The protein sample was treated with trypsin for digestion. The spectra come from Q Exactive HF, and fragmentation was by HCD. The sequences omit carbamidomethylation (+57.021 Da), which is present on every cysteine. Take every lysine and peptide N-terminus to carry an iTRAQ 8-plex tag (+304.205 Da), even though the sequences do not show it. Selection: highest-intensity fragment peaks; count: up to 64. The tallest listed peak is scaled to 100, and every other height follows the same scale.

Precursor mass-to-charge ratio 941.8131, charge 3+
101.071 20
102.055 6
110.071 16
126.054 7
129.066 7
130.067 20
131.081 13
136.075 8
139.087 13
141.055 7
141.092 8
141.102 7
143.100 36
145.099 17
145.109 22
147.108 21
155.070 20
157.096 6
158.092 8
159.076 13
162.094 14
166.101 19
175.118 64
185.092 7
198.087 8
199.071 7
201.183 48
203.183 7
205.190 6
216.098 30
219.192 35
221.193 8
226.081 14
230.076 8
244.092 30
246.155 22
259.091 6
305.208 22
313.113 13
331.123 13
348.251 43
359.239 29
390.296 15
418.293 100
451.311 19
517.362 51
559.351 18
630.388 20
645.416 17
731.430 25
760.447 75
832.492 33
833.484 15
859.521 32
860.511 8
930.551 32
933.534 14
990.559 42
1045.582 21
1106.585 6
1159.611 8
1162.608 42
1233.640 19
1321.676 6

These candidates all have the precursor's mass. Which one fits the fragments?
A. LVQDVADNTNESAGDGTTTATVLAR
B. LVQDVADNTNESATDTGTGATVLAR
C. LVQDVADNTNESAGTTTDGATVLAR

It's A: LVQDVADNTNESAGDGTTTATVLAR.

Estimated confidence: 0.99
Ions assigned: 418.29 = b(1), 760.45 = b(4), 175.12 = y(1), 517.36 = b(2), 990.56 = y(10), 1162.61 = y(12), 832.49 = y(8), 930.55 = b(6), 859.52 = b(5), 244.09 = internal-QD, 216.10 = internal-NT, 359.24 = y(3), 731.43 = y(7), 246.16 = y(2), 1045.58 = b(7), 630.39 = y(6), 101.07 = immonium Q, 1233.64 = y(13), 559.35 = y(5), 645.42 = b(3), 390.30 = a(1), 933.53 = y(9), 159.08 = internal-SA, 331.12 = internal-DNT, 313.11 = internal-DNT-H2O, 131.08 = internal-SA-CO, 158.09 = y(1)-NH3, 198.09 = internal-NT-H2O, 230.08 = internal-DN, 1159.61 = b(8), 129.07 = internal-AG, 102.06 = immonium E